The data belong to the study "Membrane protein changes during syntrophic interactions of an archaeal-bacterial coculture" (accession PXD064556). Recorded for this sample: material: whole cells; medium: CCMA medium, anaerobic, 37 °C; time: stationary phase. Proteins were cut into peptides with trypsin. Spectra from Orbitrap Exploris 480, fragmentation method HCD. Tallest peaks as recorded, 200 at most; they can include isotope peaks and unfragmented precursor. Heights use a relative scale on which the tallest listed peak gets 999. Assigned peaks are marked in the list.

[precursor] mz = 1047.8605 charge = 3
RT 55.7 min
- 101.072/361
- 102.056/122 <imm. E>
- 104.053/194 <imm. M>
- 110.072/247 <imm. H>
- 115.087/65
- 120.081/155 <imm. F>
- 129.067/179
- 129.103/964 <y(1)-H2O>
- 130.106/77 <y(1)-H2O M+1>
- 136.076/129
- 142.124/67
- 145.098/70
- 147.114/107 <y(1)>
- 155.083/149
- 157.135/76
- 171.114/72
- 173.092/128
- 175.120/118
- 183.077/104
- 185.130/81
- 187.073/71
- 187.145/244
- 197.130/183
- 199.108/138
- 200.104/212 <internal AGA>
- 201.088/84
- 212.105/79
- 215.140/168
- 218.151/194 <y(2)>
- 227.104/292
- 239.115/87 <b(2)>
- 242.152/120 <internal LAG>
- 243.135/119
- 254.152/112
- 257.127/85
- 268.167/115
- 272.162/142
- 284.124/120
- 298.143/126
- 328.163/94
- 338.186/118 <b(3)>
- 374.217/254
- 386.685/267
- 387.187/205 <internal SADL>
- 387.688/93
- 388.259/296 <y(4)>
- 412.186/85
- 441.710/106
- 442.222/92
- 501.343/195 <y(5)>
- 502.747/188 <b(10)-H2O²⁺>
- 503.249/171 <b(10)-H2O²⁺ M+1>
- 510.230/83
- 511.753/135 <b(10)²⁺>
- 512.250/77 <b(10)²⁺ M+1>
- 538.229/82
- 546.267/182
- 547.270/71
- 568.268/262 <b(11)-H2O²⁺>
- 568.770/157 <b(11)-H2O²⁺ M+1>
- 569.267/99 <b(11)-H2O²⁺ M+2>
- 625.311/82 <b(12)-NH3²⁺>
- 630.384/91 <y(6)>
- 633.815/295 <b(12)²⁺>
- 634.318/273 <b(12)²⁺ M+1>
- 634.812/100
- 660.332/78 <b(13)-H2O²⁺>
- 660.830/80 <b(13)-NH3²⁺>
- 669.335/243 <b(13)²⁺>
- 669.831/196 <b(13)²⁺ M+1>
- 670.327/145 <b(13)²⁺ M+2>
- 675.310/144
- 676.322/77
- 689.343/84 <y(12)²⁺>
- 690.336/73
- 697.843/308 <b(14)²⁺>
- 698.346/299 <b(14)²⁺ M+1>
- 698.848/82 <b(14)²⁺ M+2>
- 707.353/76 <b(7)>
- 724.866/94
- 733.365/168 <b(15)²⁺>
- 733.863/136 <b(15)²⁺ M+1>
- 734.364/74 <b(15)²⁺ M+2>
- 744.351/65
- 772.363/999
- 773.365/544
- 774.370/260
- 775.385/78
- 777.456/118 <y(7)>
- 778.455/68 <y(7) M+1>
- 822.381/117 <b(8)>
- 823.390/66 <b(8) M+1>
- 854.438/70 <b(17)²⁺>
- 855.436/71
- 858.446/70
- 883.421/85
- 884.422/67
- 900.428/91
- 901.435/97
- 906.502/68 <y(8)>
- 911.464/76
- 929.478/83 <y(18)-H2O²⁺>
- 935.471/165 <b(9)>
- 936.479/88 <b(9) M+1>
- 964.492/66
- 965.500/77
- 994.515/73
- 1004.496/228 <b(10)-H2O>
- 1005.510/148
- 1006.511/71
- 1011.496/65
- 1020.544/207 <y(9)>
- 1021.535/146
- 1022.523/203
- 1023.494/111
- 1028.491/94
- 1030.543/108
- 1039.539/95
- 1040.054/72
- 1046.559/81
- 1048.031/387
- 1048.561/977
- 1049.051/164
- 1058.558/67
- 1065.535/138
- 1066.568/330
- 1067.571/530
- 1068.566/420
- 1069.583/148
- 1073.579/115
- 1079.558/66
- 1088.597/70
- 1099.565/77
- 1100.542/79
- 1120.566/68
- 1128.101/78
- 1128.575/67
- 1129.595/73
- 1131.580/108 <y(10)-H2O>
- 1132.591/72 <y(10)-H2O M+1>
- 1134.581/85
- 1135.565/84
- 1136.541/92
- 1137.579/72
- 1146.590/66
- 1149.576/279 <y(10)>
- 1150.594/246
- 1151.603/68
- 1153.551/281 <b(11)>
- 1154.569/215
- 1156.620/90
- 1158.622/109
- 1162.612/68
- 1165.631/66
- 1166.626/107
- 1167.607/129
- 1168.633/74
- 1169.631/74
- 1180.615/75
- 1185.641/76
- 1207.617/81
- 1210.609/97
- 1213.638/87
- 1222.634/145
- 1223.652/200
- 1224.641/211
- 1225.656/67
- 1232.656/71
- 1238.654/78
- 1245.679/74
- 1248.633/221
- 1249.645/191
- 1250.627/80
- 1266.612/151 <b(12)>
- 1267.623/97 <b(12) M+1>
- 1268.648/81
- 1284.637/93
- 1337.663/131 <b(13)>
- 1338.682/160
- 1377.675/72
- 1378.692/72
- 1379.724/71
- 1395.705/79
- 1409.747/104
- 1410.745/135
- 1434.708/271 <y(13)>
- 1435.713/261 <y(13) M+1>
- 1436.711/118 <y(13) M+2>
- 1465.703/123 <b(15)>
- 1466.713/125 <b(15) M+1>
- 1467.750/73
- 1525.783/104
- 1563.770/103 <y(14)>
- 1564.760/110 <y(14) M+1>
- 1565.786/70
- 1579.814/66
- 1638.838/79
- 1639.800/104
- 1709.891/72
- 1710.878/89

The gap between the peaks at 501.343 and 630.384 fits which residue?
Spacing 129.041 -> glutamate (E), residue mass 129.043.

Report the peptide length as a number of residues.
30 amino acid residues.

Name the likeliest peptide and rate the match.
1) HTVPNSADLSMLAGALEGEVENEFELGLAK: almost certain

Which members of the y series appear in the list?
y1, y2, y4, y5, y6, y7, y8, y9, y10, y12, y13 and y14.

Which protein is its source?
Heterodisulfide reductase, putative (DVU_0848, Q72DT1, Nitratidesulfovibrio vulgaris), residues 99 to 128.